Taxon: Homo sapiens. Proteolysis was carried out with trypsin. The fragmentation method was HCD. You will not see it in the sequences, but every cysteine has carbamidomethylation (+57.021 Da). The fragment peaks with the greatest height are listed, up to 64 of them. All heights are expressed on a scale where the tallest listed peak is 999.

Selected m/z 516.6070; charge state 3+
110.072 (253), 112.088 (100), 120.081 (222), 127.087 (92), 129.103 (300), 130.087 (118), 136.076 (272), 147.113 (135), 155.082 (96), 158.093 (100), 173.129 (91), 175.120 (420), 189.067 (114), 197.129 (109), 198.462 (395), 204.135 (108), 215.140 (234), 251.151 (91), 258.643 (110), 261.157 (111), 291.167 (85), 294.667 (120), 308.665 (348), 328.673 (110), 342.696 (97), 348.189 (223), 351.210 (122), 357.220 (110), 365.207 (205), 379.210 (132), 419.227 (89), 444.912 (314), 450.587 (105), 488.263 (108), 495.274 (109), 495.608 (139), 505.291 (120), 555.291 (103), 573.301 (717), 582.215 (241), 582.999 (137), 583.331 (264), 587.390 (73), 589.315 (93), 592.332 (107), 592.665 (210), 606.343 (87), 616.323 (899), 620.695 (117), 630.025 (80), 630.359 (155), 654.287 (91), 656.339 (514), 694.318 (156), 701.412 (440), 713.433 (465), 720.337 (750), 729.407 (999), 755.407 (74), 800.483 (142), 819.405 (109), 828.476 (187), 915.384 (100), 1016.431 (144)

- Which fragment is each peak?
  729.407 → b6
616.323 → b5
720.337 → y8
573.301 → y7
656.339 → y8-CH4SO
701.412 → a6
308.665 → b5^2
129.103 → y1-H2O
136.076 → immonium Y
348.189 → y4
365.207 → b6^2
828.476 → b7
800.483 → a7
495.608 → prec-CH4SO^3 isotope
147.113 → y1
130.087 → y1-NH3
258.643 → y6^2
495.274 → prec-CH4SO^3
819.405 → y9
488.263 → b4
204.135 → y2
555.291 → y7-H2O
112.088 → immonium R-NH3
155.082 → internal-GP
127.087 → internal-GP-CO
419.227 → y5
291.167 → y3
755.407 → y9-CH4SO

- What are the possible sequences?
  1. PRYAQLVM[Oxidation]GPAGSGK [0.99]

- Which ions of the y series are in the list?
  y1, y2, y3, y4, y5, y6, y7, y8 and y9.

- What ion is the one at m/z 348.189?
  That peak, m/z 348.189, is y4: the last 4 residues (GSGK), charge 1+.

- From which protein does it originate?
  GPN-loop GTPase 3 (GPN3, Q9UHW5), residues 2 to 16.

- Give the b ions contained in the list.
  b4, b5, b6 and b7.